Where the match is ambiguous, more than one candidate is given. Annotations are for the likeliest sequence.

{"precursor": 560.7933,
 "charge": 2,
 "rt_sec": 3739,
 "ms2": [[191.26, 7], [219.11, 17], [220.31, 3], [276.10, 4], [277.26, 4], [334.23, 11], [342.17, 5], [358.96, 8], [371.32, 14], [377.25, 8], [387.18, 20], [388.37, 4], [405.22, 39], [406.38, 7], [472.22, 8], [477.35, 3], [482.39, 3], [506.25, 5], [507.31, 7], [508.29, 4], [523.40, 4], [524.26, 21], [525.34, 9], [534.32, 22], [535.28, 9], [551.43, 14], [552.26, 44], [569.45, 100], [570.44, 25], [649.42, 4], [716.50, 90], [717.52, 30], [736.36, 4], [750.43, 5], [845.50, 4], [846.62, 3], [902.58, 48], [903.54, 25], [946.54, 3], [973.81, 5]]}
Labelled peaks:
y3 +PVR	371.32
y4 +T	472.22
y5 +P	569.45
y6 +F	716.50
y6++	358.96
y7 +E	845.50
y8 +G	902.58
b2 +FA	219.11
b4 +GE	405.22
b6 +FP	649.42
b7 +T	750.43
b9 +PV	946.54
y5-H2O	551.43
b4-H2O	387.18
b5-H2O	534.32
a2	191.26
a4	377.25
a5	524.26
b4-H2O isotope	388.37
b4 isotope	406.38
b5-H2O isotope	535.28
y5 isotope	570.44
y6 isotope	717.52
y8 isotope	903.54
Match: FAGEFPTPVR
Certainty: almost certain
Alternatives: none
PTMs: none | Monoisotopic mass: 1119.5713 Da | Backbone bonds with an ion: 7 of 9 | Precursor neutral mass: 1119.572 Da | Cleavage: one end was not made by the enzyme

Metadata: Biological source: Myxococcus xanthus DK 1622. Sample details: strain: DK1622; material: colony cells from interaction zone; medium: CTT agar (1.5%); pairing: wild type with wild type (non-boundary); genotype: wild type. Digested with trypsin. Run on LTQ Orbitrap Velos, fragmented with CID. Fragment m/z values are accurate only to about 0.5.